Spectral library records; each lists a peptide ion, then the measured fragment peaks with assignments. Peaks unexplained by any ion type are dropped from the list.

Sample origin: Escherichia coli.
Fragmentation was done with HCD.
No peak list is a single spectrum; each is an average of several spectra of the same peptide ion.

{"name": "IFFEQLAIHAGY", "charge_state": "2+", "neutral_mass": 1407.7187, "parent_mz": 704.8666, "peak_mz": [182.081, 233.164, 261.159, 405.177, 408.229, 435.271, 447.198, 560.282, 631.318, 744.401, 855.436, 872.459, 1001.501, 1148.571], "intensity": [8, 100, 56, 11, 5, 4, 54, 19, 22, 17, 6, 11, 14, 22], "annotation": ["y1", "a2", "b2", "int(FEQ)", "b3", "int(LAIH)", "y4", "y5", "y6", "y7", "y8-NH3", "y8", "y9", "y10"]}
Certainty: 0.99

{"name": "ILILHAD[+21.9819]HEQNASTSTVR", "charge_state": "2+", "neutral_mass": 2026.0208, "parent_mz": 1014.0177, "peak_mz": [110.071, 112.087, 158.093, 175.119, 199.181, 209.104, 223.156, 227.176, 251.151, 274.188, 340.260, 462.268, 562.409, 590.406, 661.444, 721.387, 779.342, 787.855, 798.448, 818.407, 844.395, 907.509, 935.505, 963.491, 1005.013, 1005.511, 1036.561, 1064.559, 1212.577, 1229.588, 1420.616, 1557.677, 1670.775], "intensity": [26, 7, 8, 87, 31, 6, 5, 78, 8, 11, 30, 7, 8, 8, 6, 6, 7, 8, 100, 7, 6, 7, 10, 12, 38, 60, 7, 9, 7, 59, 12, 11, 6], "annotation": ["Imm-H", "Imm-R-NH3", "y1-NH3", "y1", "a2", "int(HA)", "int(LH-CO)", "b2", "int(LH)", "y2", "b3", "y4", "a5", "b5", "b6", "y7", "y14-NH3^2", "y14^2", "b7", "y8-NH3", "y15^2", "a8", "b8", "y9", "precursor-H2O^2", "precursor-NH3^2", "a9", "b9", "y11-NH3", "y11", "y13-NH3", "y14-NH3", "y15-NH3"]}
Certainty: 0.99

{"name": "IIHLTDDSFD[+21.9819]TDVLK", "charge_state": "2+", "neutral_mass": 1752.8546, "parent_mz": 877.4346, "peak_mz": [110.071, 120.081, 129.102, 130.087, 147.113, 199.181, 203.067, 260.197, 346.224, 350.135, 359.266, 364.235, 477.320, 698.305, 764.352, 946.451, 1061.476, 1176.503, 1179.527, 1259.543, 1277.553, 1390.636, 1395.606, 1527.702], "intensity": [100, 34, 25, 23, 39, 21, 7, 23, 10, 13, 6, 67, 5, 10, 12, 15, 10, 6, 9, 6, 29, 23, 32, 7], "annotation": ["Imm-H", "Imm-F", "y1-H2O", "y1-NH3", "y1", "a2", "int(DS)", "y2", "b3-H2O", "int(DSF)", "y3", "b3", "b4", "b12^2", "y13^2", "y8", "y9", "y10", "b10", "y11-H2O", "y11", "y12", "b12", "y13"]}
Certainty: 0.99

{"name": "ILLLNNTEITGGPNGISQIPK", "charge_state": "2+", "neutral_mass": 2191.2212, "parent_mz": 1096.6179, "peak_mz": [199.180, 226.155, 227.175, 228.134, 229.093, 244.165, 340.259, 341.218, 357.249, 454.301, 572.340, 894.493, 953.538, 1010.561, 1067.583, 1168.633, 1281.714, 1410.753, 1511.798, 1625.845, 1739.889], "intensity": [37, 12, 94, 6, 5, 100, 60, 8, 13, 7, 31, 12, 14, 15, 37, 56, 25, 18, 13, 10, 18], "annotation": ["a2", "y2-H2O", "b2", "int(LN)", "int(NN)", "y2", "b3", "int(LLN)", "y3", "int(LLLN)", "y5", "b8-NH3", "y9", "y10", "y11", "y12", "y13", "y14", "y15", "y16", "y17"]}
Certainty: 0.99